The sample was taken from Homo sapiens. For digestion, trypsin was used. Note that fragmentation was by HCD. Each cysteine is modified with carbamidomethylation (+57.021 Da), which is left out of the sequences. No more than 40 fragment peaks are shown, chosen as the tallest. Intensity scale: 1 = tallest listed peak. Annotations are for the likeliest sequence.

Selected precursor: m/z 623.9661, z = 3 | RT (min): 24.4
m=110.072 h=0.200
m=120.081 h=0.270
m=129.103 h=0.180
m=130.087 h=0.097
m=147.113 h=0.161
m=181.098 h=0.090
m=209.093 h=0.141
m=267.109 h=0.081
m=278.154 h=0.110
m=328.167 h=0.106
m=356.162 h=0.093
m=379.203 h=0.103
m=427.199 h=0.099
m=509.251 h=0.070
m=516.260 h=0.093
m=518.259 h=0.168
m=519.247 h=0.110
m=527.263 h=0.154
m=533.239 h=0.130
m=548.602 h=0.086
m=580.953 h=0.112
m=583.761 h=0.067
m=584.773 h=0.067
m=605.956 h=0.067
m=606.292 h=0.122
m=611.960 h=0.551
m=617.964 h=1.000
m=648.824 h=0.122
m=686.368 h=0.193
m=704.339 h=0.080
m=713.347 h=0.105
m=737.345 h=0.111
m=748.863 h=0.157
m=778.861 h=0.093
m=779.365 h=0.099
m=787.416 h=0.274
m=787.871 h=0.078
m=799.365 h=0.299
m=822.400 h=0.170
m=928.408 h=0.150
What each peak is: {"147.113": "y1", "278.154": "y2", "379.203": "y3", "516.260": "y4", "686.368": "y6", "787.416": "y7", "527.263": "y9^2+", "584.773": "y10^2+", "648.824": "y11^2+", "713.347": "y12^2+", "748.863": "y13^2+", "822.400": "y14^2+", "548.602": "y14^3+", "580.953": "y15^3+", "129.103": "y1-H2O", "130.087": "y1-NH3", "181.098": "y3-H2O^2+", "518.259": "y9-H2O^2+", "704.339": "y12-H2O^2+", "209.093": "b2-H2O", "356.162": "b3-H2O", "427.199": "b4-H2O", "799.365": "b7-H2O", "928.408": "b8-H2O", "533.239": "b9-H2O^2+", "583.761": "b10-H2O^2+", "737.345": "b13-H2O^2+", "787.871": "b14-H2O^2+", "617.964": "parent-H2O^3+", "267.109": "int(EH)", "110.072": "immonium H", "120.081": "immonium F"}
Peptide matches:
#1 EPFAEKDEHTGIHTMK (confidence 99%)
Molecular formula: C81H124N22O27S
Error: +2.0 ppm
Taxon: Homo sapiens